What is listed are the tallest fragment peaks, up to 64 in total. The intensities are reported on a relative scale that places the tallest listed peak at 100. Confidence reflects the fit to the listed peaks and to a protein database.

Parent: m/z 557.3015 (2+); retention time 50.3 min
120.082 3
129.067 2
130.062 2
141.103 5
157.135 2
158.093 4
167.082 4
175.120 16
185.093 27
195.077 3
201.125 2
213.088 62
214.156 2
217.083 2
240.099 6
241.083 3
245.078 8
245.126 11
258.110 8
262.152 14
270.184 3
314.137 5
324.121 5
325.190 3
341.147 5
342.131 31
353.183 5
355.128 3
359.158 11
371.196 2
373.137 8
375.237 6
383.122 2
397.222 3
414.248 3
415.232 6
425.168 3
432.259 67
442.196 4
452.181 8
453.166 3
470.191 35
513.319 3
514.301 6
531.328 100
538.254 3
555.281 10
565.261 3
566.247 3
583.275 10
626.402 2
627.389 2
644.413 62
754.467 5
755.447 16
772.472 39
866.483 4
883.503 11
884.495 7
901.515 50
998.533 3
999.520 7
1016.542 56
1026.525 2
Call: PDEQIVGISR 99%
Formula: C47H80N14O17 | Theoretical neutral mass: 1112.5826 Da | Error: +5.3 ppm | Protein match: Synaptotagmin-12 (SYT12, Q8IV01)
Assignments:
y1-NH3	158.093
y1	175.120
a2	185.093
b2-H2O	195.077
int IS	201.125
b2	213.088
int DE-CO	217.083
int EQ-H2O	240.099
int DE	245.078
y2-NH3	245.126
int EQ	258.110
y2	262.152
int IVG	270.184
a3	314.137
b3-H2O	324.121
b3	342.131
int EQI-H2O	353.183
int DEQ-H2O	355.128
int EQI	371.196
int DEQ	373.137
y3	375.237
y4-H2O	414.248
y4-NH3	415.232
y4	432.259
a4	442.196
b4-H2O	452.181
b4-NH3	453.166
b4	470.191
y5-H2O	513.319
y5-NH3	514.301
y5	531.328
a5	555.281
b5-H2O	565.261
b5-NH3	566.247
b5	583.275
y6-H2O	626.402
y6-NH3	627.389
y6	644.413
y7-H2O	754.467
y7-NH3	755.447
y7	772.472
y8-H2O	883.503
y8-NH3	884.495
y8	901.515
y9-H2O	998.533
y9-NH3	999.520
y9	1016.542

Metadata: The analysed material came from Homo sapiens. Method used for fragmentation: HCD.